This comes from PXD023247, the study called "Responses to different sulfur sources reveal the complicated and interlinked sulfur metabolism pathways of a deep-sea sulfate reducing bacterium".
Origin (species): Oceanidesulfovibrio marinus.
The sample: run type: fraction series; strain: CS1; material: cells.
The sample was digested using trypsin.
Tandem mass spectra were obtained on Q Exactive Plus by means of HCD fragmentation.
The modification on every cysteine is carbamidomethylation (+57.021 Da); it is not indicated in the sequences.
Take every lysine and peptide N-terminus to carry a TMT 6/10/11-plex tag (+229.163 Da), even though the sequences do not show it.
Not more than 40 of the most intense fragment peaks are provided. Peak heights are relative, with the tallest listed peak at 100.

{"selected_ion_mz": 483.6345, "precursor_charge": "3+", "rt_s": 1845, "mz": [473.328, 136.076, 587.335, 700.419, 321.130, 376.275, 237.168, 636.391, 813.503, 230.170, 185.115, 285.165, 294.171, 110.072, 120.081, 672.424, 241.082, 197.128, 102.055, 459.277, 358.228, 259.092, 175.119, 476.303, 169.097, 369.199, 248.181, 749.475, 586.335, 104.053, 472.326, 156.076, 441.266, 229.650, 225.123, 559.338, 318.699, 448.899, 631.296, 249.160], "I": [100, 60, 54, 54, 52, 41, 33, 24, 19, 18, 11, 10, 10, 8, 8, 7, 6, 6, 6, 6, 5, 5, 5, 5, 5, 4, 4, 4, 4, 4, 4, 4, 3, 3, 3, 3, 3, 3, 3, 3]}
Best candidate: QTQIIYPK (very high, 99%)
Elemental formula: C62[13C]8H115N13[15N]2O17 | Calculated mass: 1447.8804 Da | Mass error: +0.8 ppm | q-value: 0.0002 | Protein: tRNA (adenine(58)-N(1))-methyltransferase TrmI (DQK91_10115, A0A6P1ZGX2) | Observed mass: 1447.882 Da | Order taken from the database: none
Peak identities:
ion	m/z
y1 +K	376.275
y2 +P	473.328
y2^2	237.168
y3 +Y	636.391
y3^2	318.699
y4 +I	749.475
b1 +Q	358.228
b2 +T	459.277
b3 +Q	587.335
b4 +I	700.419
b5 +I	813.503
b2-18	441.266
a3	559.338
a4	672.424
imm(Y)	136.076
intact tag	230.170